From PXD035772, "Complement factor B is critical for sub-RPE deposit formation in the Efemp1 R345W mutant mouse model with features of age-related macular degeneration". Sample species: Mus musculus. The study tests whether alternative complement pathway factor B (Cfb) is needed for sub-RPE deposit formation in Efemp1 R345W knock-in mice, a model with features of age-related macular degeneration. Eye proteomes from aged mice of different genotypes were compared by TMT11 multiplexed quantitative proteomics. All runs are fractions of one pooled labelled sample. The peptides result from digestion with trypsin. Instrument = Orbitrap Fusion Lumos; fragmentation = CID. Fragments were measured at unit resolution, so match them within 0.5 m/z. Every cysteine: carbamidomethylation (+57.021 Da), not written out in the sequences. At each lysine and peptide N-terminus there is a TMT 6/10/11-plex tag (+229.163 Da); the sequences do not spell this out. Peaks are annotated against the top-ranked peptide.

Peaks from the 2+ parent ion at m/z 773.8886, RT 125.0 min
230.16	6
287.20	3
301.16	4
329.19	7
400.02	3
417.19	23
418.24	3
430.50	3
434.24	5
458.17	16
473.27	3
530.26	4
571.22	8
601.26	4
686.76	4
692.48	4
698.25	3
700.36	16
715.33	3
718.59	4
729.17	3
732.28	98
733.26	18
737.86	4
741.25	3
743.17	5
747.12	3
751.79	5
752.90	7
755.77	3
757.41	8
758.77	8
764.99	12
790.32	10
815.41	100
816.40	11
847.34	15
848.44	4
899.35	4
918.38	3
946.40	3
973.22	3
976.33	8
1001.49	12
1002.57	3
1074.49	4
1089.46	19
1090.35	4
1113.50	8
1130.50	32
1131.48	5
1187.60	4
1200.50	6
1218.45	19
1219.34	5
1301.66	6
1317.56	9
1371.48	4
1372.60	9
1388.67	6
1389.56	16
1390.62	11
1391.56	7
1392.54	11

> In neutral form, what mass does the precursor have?
1545.763 Da, obtained as 2 × (m/z − 1.00728).

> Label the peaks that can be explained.
301.16: a1, 329.19: b1, 417.19: y4, 418.24: y4 isotope, 458.17: b2, 571.22: b3, 700.36: b4, 715.33: y6-NH3, 732.28: y6, 733.26: y6 isotope, 764.99: precursor-H2O²⁺, 815.41: b5, 816.40: b5 isotope, 847.34: y7, 848.44: y7 isotope, 976.33: y8, 1001.49: b6, 1002.57: b6 isotope, 1089.46: y9, 1090.35: y9 isotope, 1113.50: b7-NH3, 1130.50: b7, 1131.48: b7 isotope, 1187.60: b8, 1200.50: y10-H2O, 1218.45: y10, 1219.34: y10 isotope, 1301.66: b9, 1372.60: b10

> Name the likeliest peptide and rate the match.
VELEDWEGNAR (prob. 99%)

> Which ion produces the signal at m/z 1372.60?
Ion b10 is the peak at m/z 1372.60: the first 10 residues (VELEDWEGNA), charge 1+.

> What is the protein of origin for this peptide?
Angiopoietin-related protein 7 (Angptl7, Q8R1Q3), residues 212 to 222.

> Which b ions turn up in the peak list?
b1, b2, b3, b4, b5, b6, b7, b8, b9 and b10.

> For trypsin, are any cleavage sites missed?
None.